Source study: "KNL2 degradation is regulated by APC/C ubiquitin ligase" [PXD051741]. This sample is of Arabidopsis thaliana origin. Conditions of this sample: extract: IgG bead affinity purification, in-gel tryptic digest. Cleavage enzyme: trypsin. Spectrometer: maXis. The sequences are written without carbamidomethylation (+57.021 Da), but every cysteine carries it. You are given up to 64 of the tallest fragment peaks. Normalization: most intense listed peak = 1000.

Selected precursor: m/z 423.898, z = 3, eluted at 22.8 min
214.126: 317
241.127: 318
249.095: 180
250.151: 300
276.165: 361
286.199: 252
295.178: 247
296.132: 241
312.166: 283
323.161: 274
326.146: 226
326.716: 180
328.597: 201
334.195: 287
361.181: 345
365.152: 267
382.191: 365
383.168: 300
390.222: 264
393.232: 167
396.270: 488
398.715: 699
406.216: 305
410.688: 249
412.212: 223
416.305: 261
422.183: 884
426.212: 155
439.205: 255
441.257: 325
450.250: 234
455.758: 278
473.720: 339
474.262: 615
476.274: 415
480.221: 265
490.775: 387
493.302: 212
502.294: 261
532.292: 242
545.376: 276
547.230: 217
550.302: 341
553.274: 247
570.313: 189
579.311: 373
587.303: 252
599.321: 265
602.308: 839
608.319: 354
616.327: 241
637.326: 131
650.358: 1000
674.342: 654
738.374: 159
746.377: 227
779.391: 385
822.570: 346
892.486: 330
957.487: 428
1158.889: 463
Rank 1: RRPWAELADR - very strong
Modified residues: none | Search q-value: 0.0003 | Order taken from the database: P3-W4, D9-R10
What each peak is:
214.126: 317 <unassigned>
241.127: 318 <unassigned>
249.095: 180 <unassigned>
250.151: 300 <unassigned>
276.165: 361 <unassigned>
286.199: 252 <unassigned>
295.178: 247 <unassigned>
296.132: 241 <unassigned>
312.166: 283 <unassigned>
323.161: 274 <unassigned>
326.146: 226 <unassigned>
326.716: 180 <unassigned>
328.597: 201 <unassigned>
334.195: 287 <b5++>
361.181: 345 <y3+>
365.152: 267 <unassigned>
382.191: 365 <unassigned>
383.168: 300 <unassigned>
390.222: 264 <unassigned>
393.232: 167 <b3-NH3+>
396.270: 488 <unassigned>
398.715: 699 <b6++>
406.216: 305 <unassigned>
410.688: 249 <unassigned>
412.212: 223 <unassigned>
416.305: 261 <unassigned>
422.183: 884 <unassigned>
426.212: 155 <unassigned>
439.205: 255 <unassigned>
441.257: 325 <unassigned>
450.250: 234 <unassigned>
455.758: 278 <unassigned>
473.720: 339 <unassigned>
474.262: 615 <y4+>
476.274: 415 <unassigned>
480.221: 265 <unassigned>
490.775: 387 <b8++>
493.302: 212 <unassigned>
502.294: 261 <unassigned>
532.292: 242 <unassigned>
545.376: 276 <unassigned>
547.230: 217 <unassigned>
550.302: 341 <unassigned>
553.274: 247 <unassigned>
570.313: 189 <unassigned>
579.311: 373 <b4-NH3+>
587.303: 252 <unassigned>
599.321: 265 <unassigned>
602.308: 839 <unassigned>
608.319: 354 <unassigned>
616.327: 241 <unassigned>
637.326: 131 <unassigned>
650.358: 1000 <b5-NH3+>
674.342: 654 <y6+>
738.374: 159 <unassigned>
746.377: 227 <unassigned>
779.391: 385 <b6-NH3+>
822.570: 346 <unassigned>
892.486: 330 <b7-NH3+>
957.487: 428 <y8+>
1158.889: 463 <unassigned>